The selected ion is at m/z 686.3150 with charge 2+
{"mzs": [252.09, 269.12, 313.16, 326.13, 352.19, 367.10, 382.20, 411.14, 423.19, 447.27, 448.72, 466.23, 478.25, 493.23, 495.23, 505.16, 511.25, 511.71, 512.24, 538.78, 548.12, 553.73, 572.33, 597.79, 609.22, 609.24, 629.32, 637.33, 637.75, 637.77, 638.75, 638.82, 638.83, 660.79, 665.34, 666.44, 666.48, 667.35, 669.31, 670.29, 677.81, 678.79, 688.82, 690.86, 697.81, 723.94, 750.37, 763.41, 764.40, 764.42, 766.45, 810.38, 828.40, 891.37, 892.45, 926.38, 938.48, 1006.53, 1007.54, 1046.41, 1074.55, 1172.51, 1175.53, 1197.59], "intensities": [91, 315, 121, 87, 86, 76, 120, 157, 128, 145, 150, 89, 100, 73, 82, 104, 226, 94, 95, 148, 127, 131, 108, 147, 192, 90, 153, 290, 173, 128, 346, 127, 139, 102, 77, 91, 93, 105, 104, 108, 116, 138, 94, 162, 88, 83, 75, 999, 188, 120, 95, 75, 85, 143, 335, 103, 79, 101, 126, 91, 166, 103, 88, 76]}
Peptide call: AQS(+79.97)LEPYGTGLR
Match confidence: 90%
Chemical formula: C56H91N16O22P
Calculated mass: 1370.6231 Da
Mass error: -5.6 ppm
Share of listed intensity explained: 35%
Backbone bonds with an ion: 5 of 11
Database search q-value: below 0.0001
Source protein: KN motif and ankyrin repeat domain-containing protein 2 (KANK2, Q63ZY3)
Location: 354-365
Species: Homo sapiens
Residues whose order the peaks leave open: A1-Q2, P6-G8, T9-R12
Ions assigned:
763.41: y7
382.20: y7++
892.45: y8
1172.51: y10
367.10: b3
609.22: b5
926.38: b8
1074.55: y10-H3PO4
269.12: b3-H3PO4
511.25: b5-H3PO4
828.40: b8-H3PO4
637.33: parent-H3PO4++
677.81: parent-NH3++

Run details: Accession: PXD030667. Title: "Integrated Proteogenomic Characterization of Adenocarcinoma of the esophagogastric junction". The sample derives from Homo sapiens. Digestion protease: trypsin. The experiment used autoflex as its mass spectrometer.